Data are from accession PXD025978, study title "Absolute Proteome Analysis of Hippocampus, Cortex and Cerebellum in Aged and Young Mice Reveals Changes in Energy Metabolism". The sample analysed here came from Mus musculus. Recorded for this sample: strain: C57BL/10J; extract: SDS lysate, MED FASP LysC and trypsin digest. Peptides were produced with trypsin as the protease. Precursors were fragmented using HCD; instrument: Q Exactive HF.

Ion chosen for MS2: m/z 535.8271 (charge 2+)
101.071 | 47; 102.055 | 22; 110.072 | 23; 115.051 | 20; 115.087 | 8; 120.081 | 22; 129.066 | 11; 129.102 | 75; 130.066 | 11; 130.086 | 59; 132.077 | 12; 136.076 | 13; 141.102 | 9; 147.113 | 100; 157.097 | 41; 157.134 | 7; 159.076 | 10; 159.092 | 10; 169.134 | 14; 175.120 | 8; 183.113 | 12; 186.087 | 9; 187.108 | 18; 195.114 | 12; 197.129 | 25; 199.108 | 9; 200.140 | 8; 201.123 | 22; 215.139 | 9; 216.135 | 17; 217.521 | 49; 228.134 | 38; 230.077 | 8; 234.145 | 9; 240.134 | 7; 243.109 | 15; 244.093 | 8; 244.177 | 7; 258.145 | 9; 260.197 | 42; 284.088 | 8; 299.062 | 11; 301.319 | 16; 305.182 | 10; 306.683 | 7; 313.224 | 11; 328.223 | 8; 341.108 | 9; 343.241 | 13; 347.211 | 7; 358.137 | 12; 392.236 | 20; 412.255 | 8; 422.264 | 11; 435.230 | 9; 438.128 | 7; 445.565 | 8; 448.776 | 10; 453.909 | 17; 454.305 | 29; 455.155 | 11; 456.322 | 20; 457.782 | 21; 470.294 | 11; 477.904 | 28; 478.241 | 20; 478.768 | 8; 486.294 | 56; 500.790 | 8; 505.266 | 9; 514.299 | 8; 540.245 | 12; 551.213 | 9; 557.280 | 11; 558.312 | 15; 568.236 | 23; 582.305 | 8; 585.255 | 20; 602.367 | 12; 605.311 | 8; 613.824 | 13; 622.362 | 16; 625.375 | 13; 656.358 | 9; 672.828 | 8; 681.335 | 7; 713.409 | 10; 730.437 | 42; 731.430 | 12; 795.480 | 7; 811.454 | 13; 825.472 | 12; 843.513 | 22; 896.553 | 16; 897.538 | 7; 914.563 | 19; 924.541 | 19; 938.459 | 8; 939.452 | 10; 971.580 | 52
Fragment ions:
| m/z | ion |
|---|---|
| 147.113 | y1 |
| 260.197 | y2 |
| 730.437 | y5 |
| 843.513 | y6 |
| 422.264 | y6 2+ |
| 914.563 | y7 |
| 457.782 | y7 2+ |
| 971.580 | y8 |
| 486.294 | y8 2+ |
| 157.097 | b2 |
| 228.134 | b3 |
| 625.375 | b6 |
| 811.454 | b7 |
| 924.541 | b8 |
| 130.086 | y1-NH3 |
| 713.409 | y5-NH3 |
| 897.538 | y7-NH3 |
| 129.102 | a2 |
| 200.140 | a3 |
| 896.553 | a8 |
| 101.071 | imm(Q) |
| 159.092 | imm(W) |
Likeliest peptide: VGAIQRWLK
Assignment confidence: confident
Modifications: none | Molecular formula: C50H83N15O11 | Mass error: -0.0 ppm | Explained intensity: 42% | Bonds covered: 7 of 8 | Protein match: Endoplasmic reticulum resident protein 29 (Erp29, P57759) | Protein positions: 140-148 | Taxon: Mus musculus | Observed mass: 1069.640 Da